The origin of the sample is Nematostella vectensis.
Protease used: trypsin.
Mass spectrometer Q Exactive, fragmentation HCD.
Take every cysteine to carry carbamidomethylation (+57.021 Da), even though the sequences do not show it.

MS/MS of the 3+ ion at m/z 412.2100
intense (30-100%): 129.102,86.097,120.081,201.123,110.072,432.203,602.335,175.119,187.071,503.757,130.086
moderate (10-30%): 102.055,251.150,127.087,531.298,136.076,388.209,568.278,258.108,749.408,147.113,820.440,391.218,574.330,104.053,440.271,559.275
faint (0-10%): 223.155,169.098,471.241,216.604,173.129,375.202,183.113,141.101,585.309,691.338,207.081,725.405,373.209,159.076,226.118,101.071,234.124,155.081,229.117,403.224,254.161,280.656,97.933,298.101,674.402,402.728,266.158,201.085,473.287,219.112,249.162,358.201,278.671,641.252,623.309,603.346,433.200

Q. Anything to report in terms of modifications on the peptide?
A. The answer is no.

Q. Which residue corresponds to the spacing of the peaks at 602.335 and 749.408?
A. They sit 147.073 apart, and that matches phenylalanine (F) (residue mass 147.068).

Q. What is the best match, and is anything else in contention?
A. {"VEGEAFANNRK": "99%"}

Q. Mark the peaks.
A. 147.113 y1; 531.298 y4; 602.335 y5; 749.408 y6; 375.202 y6++; 820.440 y7; 503.757 y9++; 568.278 y10++; 229.117 b2; 129.102 y1-H2O; 130.086 y1-NH3; 585.309 y5-NH3; 559.275 y10-H2O++; 201.123 a2; 258.108 GEA internal; 102.055 E immonium; 120.081 F immonium